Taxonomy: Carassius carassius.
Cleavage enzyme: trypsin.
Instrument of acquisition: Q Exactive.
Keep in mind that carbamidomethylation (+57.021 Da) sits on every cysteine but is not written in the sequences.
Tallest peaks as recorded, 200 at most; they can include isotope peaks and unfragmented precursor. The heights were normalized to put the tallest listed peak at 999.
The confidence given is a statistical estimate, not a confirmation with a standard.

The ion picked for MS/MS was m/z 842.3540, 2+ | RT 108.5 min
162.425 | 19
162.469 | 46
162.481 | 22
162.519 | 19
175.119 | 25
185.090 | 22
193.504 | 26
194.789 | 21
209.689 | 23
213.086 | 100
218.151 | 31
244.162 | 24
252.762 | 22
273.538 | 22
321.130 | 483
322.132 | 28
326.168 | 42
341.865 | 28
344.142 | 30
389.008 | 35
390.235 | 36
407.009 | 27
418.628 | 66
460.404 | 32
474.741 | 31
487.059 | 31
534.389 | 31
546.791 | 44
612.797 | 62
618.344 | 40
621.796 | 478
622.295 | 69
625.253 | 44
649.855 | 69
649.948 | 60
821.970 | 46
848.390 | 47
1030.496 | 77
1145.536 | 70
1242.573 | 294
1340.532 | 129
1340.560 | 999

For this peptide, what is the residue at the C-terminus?
K (lysine).

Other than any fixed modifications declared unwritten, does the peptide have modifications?
Yes, specifically phosphorylation on S7.

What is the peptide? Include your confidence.
DDIPDLS(ph)DDDITAAK
Estimated confidence: 99%
Also possible: none found

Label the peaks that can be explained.
- y2, 218.15
- y4, 390.24
- y6, 618.34
- y8, 848.39
- y12, 1340.56
- b3, 344.14
- y10-H3PO4, 1030.50
- y11-H3PO4, 1145.54
- y12-H3PO4, 1242.57
- y12-H3PO4++, 621.80
- internal-PD-CO, 185.09
- internal-PD, 213.09
- internal-DIP, 326.17
- y12-H3PO4++ M+1, 622.30

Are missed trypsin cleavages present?
The peptide contains none.

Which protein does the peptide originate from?
Rab-like protein 6 isoform X1 (LOC113049413, A0A6P6K5G0, Carassius auratus), residues 647 to 661 (other genes whose proteins hold it: 1).